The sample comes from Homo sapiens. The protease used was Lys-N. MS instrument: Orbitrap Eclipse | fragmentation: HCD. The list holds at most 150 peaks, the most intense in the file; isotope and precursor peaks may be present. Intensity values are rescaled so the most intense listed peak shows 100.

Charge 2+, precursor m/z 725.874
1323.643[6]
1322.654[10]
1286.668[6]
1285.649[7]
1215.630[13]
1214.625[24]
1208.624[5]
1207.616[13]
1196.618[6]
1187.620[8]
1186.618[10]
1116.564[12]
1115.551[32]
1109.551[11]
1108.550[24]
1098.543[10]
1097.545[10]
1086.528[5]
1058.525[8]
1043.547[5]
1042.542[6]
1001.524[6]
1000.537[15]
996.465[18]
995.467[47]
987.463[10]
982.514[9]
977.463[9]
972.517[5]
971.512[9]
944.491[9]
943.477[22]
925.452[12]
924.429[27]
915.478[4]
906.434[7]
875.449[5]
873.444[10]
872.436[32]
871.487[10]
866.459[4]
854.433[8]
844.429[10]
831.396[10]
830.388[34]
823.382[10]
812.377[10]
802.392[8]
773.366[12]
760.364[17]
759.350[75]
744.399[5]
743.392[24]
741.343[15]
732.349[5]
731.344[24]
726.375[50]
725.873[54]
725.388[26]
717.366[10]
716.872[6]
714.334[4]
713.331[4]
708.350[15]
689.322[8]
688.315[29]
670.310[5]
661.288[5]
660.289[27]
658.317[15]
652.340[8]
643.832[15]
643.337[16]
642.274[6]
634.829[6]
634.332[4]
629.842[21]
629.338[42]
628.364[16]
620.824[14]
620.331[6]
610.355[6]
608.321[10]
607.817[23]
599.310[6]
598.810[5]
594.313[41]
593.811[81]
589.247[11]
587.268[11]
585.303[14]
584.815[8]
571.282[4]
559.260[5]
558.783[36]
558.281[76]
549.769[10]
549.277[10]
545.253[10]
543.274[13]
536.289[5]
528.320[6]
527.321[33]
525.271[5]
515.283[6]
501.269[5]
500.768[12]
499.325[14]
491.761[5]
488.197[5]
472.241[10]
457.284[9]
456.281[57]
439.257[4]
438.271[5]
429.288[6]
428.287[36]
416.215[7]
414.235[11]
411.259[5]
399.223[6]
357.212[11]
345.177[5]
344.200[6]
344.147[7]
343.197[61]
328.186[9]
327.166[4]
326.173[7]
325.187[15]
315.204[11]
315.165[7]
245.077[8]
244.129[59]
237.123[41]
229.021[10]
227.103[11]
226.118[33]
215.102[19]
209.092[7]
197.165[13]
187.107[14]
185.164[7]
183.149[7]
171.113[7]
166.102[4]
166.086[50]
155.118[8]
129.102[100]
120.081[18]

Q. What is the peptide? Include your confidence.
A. KDVIATDKEDVAF (confident)

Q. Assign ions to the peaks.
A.
Imm-F	120.081
y1	166.086
int VA	171.113
int DV-CO	187.107
int DV	215.102
b2-H2O	226.118
b2-NH3	227.103
y2	237.123
b2	244.129
int ED	245.077
a3	315.204
b3-H2O	325.187
b3-NH3	326.173
int TDK-H2O	327.166
int DVI	328.186
b3	343.197
int EDV	344.147
b3 iso1	344.200
int TDK	345.177
int DVIA	399.223
int ATDK	416.215
a4	428.287
a4 iso1	429.288
b4-H2O	438.271
b4-NH3	439.257
b4	456.281
b4 iso1	457.284
int KEDV	472.241
int DKED	488.197
b9-H2O++	491.761
a5	499.325
b9++	500.768
b9++ iso1	501.269
b5	527.321
b5 iso1	528.320
b10-H2O++	549.277
b10-NH3++	549.769
b10++	558.281
b10++ iso1	558.783
b11-H2O++	598.810
b11-H2O++ iso1	599.310
b11++	607.817
b11++ iso1	608.321
b6-H2O	610.355
b6	628.364
b12-H2O++	634.332
b12-H2O++ iso1	634.829
b12++	643.337
y6	708.350
p-H2O++	716.872
p-NH3++	717.366
p++	725.873
p++ iso1	726.375
b7	743.392
b7 iso1	744.399
y7	823.382
b8	871.487
y8	924.429
y9-H2O	977.463
b9-H2O	982.514
y9	995.467
y9 iso1	996.465
b9	1000.537
b10-H2O	1097.545
b10-H2O iso1	1098.543
y10	1108.550
y10 iso1	1109.551
b10	1115.551
b11-H2O	1196.618
y11	1207.616
y11 iso1	1208.624
b11	1214.625
b11 iso1	1215.630
b12	1285.649
y12	1322.654

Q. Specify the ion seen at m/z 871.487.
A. The identity of the m/z 871.487 peak is b8: the first 8 residues (KDVIATDK), charge 1+.

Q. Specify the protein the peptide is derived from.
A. Malate dehydrogenase, cytoplasmic (MDH1, P40925), residues 66 to 78.

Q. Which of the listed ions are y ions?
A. y1, y2, y6, y7, y8, y9, y10, y11 and y12.